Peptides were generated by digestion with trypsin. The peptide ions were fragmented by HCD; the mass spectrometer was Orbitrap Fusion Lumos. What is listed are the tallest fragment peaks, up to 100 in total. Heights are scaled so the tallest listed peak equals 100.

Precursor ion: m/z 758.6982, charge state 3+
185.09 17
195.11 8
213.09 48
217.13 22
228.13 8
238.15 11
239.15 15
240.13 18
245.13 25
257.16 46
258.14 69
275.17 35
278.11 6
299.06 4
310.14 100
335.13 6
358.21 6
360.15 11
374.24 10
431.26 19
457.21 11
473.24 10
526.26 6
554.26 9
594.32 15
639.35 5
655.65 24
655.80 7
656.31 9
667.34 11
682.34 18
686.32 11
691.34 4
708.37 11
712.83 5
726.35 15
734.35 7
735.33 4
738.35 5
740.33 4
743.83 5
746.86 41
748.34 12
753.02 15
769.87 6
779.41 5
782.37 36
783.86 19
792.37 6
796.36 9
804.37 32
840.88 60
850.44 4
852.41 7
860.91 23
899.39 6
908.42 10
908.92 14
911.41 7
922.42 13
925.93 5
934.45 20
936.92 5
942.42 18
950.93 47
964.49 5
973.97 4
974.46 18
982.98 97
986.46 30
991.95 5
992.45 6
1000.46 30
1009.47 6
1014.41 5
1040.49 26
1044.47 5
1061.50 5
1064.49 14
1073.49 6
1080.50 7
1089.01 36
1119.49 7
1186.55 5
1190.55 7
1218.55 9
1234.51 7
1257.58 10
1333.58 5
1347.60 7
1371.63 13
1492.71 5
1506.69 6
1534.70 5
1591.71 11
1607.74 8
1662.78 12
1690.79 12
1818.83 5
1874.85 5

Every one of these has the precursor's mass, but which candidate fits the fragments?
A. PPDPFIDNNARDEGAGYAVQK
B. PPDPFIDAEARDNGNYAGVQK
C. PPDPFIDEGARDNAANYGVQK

Answer: C
Matching b and y ions: 19 for A, 23 for B and 33 for C.

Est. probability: 0.99
Marked peaks:
185.09  int. PD-CO
195.11  b2+
213.09  int. PD
217.13  int. PF-CO
228.13  int. VQ
245.13  int. PF
257.16  y2-H2O+
258.14  y2-NH3+
275.17  y2+
278.11  int. NY
310.14  b3+
335.13  int. NYG
358.21  int. PFI
360.15  int. DPF
374.24  y3+
431.26  y4+
457.21  int. PDPF
473.24  int. DPFI
526.26  a5+
554.26  b5+
594.32  y5+
639.35  a6+
655.65  y18+++
655.80  b12++
667.34  b6+
682.34  y13++
691.34  y6-NH3+
708.37  y6+
712.83  b13++
726.35  y20+++
738.35  y14-NH3++
746.86  y14++
748.34  b14++
753.02  precursor-NH3+++
779.41  y7+
782.37  b7+
783.86  b15++
804.37  y15++
840.88  b16++
850.44  y8+
852.41  y16-NH3++
860.91  y16++
911.41  b8+
922.42  b17++
925.93  y17-NH3++
934.45  y17++
942.42  b18-NH3++
950.93  b18++
964.49  y9+
973.97  y18-H2O++
974.46  y18-NH3++
982.98  y18++
991.95  b19-NH3++
992.45  b19-NH3++ isotope
1000.46  b19++
1040.49  y19++
1061.50  y10-H2O+
1064.49  b20++
1080.50  y20-NH3++
1089.01  y20++
1492.71  y14+
1607.74  y15+